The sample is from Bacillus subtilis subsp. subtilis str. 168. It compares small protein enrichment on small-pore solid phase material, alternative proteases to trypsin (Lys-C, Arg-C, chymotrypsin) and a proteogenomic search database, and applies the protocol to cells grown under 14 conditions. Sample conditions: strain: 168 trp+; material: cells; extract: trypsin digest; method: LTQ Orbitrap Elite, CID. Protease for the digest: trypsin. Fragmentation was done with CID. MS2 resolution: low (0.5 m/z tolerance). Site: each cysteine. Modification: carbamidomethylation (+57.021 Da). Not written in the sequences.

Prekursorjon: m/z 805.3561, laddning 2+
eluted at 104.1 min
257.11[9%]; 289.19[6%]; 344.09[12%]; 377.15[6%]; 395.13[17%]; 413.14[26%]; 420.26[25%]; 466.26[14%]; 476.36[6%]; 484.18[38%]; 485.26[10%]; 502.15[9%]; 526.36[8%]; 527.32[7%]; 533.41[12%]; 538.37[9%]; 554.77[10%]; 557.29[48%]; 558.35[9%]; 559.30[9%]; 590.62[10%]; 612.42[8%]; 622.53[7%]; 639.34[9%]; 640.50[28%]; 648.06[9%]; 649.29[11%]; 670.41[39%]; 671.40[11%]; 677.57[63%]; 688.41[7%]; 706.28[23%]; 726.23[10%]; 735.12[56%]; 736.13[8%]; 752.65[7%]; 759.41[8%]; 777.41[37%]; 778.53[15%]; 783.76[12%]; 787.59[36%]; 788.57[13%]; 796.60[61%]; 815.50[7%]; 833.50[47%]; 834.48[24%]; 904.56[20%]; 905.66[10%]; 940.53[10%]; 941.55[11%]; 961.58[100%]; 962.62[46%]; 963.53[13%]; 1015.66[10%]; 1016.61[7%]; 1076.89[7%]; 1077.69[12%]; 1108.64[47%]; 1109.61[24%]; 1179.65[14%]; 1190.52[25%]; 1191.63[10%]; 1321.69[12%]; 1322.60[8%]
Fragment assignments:
mz,ion
289.19,y(3) +GGR
420.26,y(4) +M
557.29,y(5) +H
670.41,y(6) +L
833.50,y(7) +Y
904.56,y(8) +A
961.58,y(9) +G
1108.64,y(10) +F
554.77,y(10)^2
1179.65,y(11) +A
590.62,y(11)^2
677.57,y(13)^2 +SS
735.12,y(14)^2 +D
257.11,b(2) +(+26.02)-DD
344.09,b(3) +S
502.15,b(5) +SA
649.29,b(6) +F
706.28,b(7) +G
777.41,b(8) +A
940.53,b(9) +Y
1190.52,b(11) +LH
1321.69,b(12) +M
815.50,y(7)-H2O
413.14,b(4)-H2O
484.18,b(5)-H2O
688.41,b(7)-H2O
759.41,b(8)-H2O
796.60,p-H2O^2
485.26,b(5)-H2O 13C
558.35,y(5) 13C
671.40,y(6) 13C
778.53,b(8) 13C
834.48,y(7) 13C
905.66,y(8) 13C
962.62,y(9) 13C
1109.61,y(10) 13C
1191.63,b(11) 13C
1322.60,b(12) 13C
Suggested sequence: (+26.02)-DDSSAFGAYLHMGGR (90%)
Modifications: an acetaldehyde adduct on the N-terminus
Theoretical neutral mass: 1608.6991 Da
Precursor error: -0.9 ppm
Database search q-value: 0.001
Protein match: Elongation factor Ts (tsf, P80700)
Protein's organism: Bacillus subtilis
Residues whose order the peaks leave open: G13-R15